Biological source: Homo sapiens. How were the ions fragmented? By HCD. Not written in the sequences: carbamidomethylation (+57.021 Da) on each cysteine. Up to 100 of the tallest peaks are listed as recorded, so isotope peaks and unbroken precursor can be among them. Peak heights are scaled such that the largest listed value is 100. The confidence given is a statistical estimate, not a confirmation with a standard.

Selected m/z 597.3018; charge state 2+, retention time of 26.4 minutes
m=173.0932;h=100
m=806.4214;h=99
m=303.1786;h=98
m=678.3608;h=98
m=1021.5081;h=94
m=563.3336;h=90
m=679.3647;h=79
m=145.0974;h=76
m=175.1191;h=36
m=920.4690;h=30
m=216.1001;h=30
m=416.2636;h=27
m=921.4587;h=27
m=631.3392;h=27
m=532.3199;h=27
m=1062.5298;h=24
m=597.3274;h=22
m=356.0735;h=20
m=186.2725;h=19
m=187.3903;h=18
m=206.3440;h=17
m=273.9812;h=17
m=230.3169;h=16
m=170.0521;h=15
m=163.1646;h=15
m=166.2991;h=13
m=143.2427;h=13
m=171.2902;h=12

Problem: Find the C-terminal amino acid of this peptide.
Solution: R = arginine.

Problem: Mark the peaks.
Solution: 175.1191 = y1+ +R, 303.1786 = y2+ +Q, 416.2636 = y3+ +I, 563.3336 = y4+ +F, 678.3608 = y5+ +D, 806.4214 = y6+ +Q, 920.4690 = y7+ +N, 1021.5081 = y8+ +T, 173.0932 = b2+ +TA, 145.0974 = a2+, 216.1001 = internal-TN, 679.3647 = y5+ isotope

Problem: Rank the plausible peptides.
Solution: TATNQDFIQR, very high

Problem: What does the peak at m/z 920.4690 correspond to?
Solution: The ion y7+ gives the peak at m/z 920.4690; it corresponds to the last 7 residues (NQDFIQR), charge 1+.